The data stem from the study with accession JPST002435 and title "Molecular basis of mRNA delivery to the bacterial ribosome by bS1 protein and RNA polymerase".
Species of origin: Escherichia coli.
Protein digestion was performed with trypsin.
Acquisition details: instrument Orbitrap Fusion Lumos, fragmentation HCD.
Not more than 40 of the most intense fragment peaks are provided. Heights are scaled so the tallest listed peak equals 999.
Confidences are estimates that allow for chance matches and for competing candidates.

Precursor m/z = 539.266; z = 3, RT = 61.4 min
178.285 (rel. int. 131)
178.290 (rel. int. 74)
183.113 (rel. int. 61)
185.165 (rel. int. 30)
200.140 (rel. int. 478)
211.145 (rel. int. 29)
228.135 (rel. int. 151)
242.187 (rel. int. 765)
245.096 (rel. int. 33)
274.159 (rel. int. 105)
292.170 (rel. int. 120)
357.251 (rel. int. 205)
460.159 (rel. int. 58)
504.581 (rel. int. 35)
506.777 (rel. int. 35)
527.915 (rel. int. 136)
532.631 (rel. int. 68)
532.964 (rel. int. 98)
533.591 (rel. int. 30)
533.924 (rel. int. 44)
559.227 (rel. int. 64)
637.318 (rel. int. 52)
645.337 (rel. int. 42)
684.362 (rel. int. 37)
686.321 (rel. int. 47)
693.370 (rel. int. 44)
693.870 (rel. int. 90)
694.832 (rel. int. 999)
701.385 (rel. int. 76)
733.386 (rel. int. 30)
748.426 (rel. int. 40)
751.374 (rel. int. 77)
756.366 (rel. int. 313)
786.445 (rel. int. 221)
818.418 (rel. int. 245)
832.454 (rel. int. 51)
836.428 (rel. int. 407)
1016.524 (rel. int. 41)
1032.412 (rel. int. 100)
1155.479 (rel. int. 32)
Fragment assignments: 200.140 = a2, 228.135 = b2, 242.187 = y2-18, 357.251 = y3, 533.591 = precursor-17(3+), 533.924 = precursor-17(3+)+i, 637.318 = y10(2+), 686.321 = y11-17(2+), 694.832 = y11(2+), 748.426 = y6, 751.374 = y12(2+), 1016.524 = y8
Best candidate: NIDNE(+14.02)HMYLDPIK (very likely)
Modified residues: methylation on E5; Calculated monoisotopic mass: 1614.7712 Da; Intensity explained: 51%; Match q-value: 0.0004; Source protein: Inducible lysine decarboxylase (cadA, P0A9H4); Location: 478-490; Species: Escherichia coli